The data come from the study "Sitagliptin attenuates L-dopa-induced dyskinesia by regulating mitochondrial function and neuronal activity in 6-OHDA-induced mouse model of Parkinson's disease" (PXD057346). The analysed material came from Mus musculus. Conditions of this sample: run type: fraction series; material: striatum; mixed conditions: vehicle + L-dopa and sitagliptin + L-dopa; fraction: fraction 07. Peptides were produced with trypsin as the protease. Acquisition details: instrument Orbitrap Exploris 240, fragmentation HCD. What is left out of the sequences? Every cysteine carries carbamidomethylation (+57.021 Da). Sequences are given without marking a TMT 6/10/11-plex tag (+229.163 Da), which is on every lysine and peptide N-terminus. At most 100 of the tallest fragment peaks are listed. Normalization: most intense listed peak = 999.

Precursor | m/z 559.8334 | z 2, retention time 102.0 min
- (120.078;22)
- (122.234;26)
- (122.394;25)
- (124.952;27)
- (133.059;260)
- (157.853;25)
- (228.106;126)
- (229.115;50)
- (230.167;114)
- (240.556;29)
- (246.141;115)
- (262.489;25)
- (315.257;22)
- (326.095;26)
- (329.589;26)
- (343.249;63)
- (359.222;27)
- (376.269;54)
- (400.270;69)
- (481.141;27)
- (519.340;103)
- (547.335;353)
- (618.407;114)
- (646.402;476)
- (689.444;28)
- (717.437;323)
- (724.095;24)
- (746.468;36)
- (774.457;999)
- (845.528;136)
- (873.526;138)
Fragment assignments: 133.059 = y1, 246.141 = y2, 343.249 = b1, 400.270 = b2, 547.335 = b3, 646.402 = b4, 717.437 = b5, 774.457 = b6, 873.526 = b7, 229.115 = y2-NH3, 315.257 = a1, 519.340 = a3, 618.407 = a4, 689.444 = a5, 746.468 = a6, 845.528 = a7, 120.078 = immonium F, 230.167 = cleaved tag
What it could be:
1. LGFVAGVIN: 0.99
Modifications: only the fixed ones | Calculated monoisotopic mass: 1117.6698 Da | Explained intensity: 88% | Bond coverage: 8 of 8 | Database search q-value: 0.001 | From protein: V-type proton ATPase 116 kDa subunit a 1 (Atp6v0a1, Q9Z1G4) | Protein positions: 175-183 | Precursor neutral mass: 1117.652 Da | Cleavage: one end was not made by the enzyme